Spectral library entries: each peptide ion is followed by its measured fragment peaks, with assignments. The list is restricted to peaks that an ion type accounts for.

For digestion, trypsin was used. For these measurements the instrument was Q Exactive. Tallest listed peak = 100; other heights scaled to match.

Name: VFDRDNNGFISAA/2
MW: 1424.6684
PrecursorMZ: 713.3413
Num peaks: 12
120.081 100 immonium F
161.092 19 y2
219.150 11 a2
230.115 7 y3-H2O
248.124 11 y3
747.344 6 b6
861.382 7 b7
890.413 9 a8
901.383 6 b8-NH3
918.406 46 b8
1037.481 41 a9
1065.474 49 b9
Confidence: 99%

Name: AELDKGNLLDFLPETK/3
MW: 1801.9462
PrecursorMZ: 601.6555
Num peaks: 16
120.081 75 immonium F
129.102 75 y1-H2O
147.112 11 y1
173.092 62 a2
201.087 32 b2
229.118 22 y4-NH3²⁺
230.149 15 y2-H2O
248.161 51 y2
328.150 24 internal PET
456.247 11 y4-H2O
474.255 100 y4
587.345 14 y5
728.357 15 b7
734.406 10 y6
841.442 14 b8
849.431 18 y7
Confidence: 99%